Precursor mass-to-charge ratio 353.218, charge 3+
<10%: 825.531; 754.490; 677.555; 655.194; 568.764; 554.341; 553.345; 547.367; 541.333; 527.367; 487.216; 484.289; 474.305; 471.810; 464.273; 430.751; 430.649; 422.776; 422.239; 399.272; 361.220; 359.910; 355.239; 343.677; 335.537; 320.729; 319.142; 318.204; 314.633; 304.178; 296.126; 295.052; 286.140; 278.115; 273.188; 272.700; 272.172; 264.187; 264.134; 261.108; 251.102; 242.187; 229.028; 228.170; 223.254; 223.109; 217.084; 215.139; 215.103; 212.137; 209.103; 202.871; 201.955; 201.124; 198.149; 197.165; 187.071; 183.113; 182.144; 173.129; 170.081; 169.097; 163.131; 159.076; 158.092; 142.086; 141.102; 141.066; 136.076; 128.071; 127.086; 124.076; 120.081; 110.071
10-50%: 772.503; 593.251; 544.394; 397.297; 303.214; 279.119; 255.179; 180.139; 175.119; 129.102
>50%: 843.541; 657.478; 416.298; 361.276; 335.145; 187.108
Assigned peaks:
- 175.12: y1
- 303.21: y2
- 416.30: y3
- 544.39: y4
- 272.70: y4++
- 657.48: y5
- 772.50: y6
- 843.54: y7
- 471.81: y8++
- 215.10: b2
- 286.14: b3
- 158.09: y1-NH3
- 399.27: y3-NH3
- 527.37: y4-NH3
- 264.19: y4-NH3++
- 320.73: y5-NH3++
- 754.49: y6-H2O
- 825.53: y7-H2O
- 187.11: a2
- 159.08: int(AD-CO)
- 187.07: int(AD)
- 242.19: int(LK)
What it could be: {"DVADLKIKR": "secure, 99%"}
Calculated mass: 1056.6291 Da
Share of listed intensity explained: 52%
Bonds covered: 8 of 8
Protein's organism: Homo sapiens

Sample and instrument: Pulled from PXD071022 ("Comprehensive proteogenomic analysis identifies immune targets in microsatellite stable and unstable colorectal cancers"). organism=Homo sapiens. Recorded for this sample: material: primary tumor tissue (colon); clinical group: colorectal adenocarcinoma; extract: HLA class I peptides (W6/32 immunoprecipitation). Digestion protocol: none (no protease). The instrument was Orbitrap Ascend.